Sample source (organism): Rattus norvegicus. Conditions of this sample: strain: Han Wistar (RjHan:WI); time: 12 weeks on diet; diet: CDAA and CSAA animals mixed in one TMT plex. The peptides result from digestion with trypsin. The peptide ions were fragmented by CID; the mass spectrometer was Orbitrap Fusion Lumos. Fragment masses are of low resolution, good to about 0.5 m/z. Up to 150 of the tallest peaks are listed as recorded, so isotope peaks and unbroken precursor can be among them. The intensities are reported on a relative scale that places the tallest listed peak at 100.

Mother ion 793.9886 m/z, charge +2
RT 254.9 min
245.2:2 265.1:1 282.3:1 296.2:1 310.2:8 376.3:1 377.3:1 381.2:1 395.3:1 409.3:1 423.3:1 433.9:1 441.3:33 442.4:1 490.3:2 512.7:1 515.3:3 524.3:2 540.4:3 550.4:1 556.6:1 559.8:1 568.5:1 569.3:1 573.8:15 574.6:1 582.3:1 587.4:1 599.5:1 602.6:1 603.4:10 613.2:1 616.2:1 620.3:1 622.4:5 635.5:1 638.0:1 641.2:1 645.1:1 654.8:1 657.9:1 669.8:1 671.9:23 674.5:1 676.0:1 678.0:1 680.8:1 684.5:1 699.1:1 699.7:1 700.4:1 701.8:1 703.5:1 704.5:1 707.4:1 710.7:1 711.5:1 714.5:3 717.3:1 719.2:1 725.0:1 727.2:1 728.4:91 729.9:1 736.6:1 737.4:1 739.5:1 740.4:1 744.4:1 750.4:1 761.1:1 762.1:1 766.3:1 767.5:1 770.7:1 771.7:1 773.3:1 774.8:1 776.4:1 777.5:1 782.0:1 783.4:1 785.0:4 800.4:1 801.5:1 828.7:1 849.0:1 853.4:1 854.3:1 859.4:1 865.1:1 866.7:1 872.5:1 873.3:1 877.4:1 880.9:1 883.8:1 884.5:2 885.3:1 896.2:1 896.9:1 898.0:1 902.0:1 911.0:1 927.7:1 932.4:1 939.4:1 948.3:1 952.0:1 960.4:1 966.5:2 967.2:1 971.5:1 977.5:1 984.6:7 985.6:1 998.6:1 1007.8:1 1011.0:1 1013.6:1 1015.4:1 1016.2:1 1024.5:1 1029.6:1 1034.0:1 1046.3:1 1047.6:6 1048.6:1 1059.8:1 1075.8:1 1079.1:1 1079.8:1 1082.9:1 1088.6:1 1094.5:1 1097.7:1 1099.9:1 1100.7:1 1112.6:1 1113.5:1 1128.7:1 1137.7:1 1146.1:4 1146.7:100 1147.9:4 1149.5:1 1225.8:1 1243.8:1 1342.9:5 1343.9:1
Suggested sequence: [TMT6plex]-FILPPSYVPVIL - confident, 99%
Chemical formula: C78[13C]4H128N13[15N]O17
Calculated monoisotopic mass: 1585.9686 Da
Explained intensity: 45%
Cleavages seen: 4 of 11
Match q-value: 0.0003
Specificity: one end was not made by the enzyme
Residues whose order the peaks leave open: F1-L3, P4-Y7, P9-V10
Fragment ions: y4+ = 441.3; y4+ isotope = 442.4; y5+ = 540.4; b3+ = 603.4; prec-H2O++ = 785.0; y9+ = 984.6; y9+ isotope = 985.6; b7+ = 1047.6; b7+ isotope = 1048.6; b8+ = 1146.7; b8+ isotope = 1147.9; b10+ = 1342.9; b10+ isotope = 1343.9